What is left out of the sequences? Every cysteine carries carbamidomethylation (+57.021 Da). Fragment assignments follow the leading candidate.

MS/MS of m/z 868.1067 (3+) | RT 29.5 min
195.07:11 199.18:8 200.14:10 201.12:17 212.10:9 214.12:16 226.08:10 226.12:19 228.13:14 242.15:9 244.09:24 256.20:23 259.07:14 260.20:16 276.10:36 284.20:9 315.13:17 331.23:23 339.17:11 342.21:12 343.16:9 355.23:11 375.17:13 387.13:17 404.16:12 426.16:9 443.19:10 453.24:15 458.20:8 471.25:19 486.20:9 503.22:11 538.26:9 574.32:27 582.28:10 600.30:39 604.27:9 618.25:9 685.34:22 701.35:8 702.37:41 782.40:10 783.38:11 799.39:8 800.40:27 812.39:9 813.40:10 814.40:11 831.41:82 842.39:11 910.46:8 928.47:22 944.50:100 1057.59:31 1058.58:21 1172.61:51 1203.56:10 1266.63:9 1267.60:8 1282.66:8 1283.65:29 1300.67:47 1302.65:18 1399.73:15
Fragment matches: y2 +LK 260.20, y3 +A 331.23, y5 +NE 574.32, y6 +Q 702.37, y7 +E 831.41, y8 +L 944.50, y9 +I 1057.59, y10 +D 1172.61, y11 +Q 1300.67, y12 +V 1399.73, b2 +VN 214.12, b3 +K 342.21, b4 +E 471.25, b5 +E 600.30, b7 +SL 800.40, b8 +Q 928.47, b9^2 +M[Oxidation] 538.26, b10 +Q 1203.56, y6-NH3 685.34, y7-H2O 813.40, y7-NH3 814.40, y11-H2O 1282.66, y11-NH3 1283.65, b4-H2O 453.24, b5-H2O 582.28, b7-H2O 782.40, b7-NH3 783.38, b8-H2O 910.46, int. QV-CO 200.14, int. SL 201.12, int. QV 228.13, int. LQ 242.15, int. QD 244.09, int. QM[Oxidation] 276.10, int. NEA 315.13, int. VQD 343.16, int. M[Oxidation]QV 375.17, int. QM[Oxidation]Q 404.16, int. QNEA 443.19, int. QM[Oxidation]QV 503.22
What it could be:
#1 VNKEESLQM[Oxidation]QVQDILEQNEALK | 99%
Elemental formula: C109H184N30O41S
Error: +1.0 ppm
Share of listed intensity explained: 76%
Backbone bonds with an ion: 17 of 21
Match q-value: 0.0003
From protein: Kinectin (KTN1, Q86UP2)
Residues: 561-582
Order not shown by the fragments: V1-N2, S6-L7, N18-E19, L21-K22

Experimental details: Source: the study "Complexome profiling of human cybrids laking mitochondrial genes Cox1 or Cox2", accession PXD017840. The analysed material came from Homo sapiens. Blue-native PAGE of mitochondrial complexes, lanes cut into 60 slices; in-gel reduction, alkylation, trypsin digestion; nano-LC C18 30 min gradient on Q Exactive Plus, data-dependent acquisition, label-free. Enzyme used for proteolysis: trypsin. Method used for fragmentation: HCD.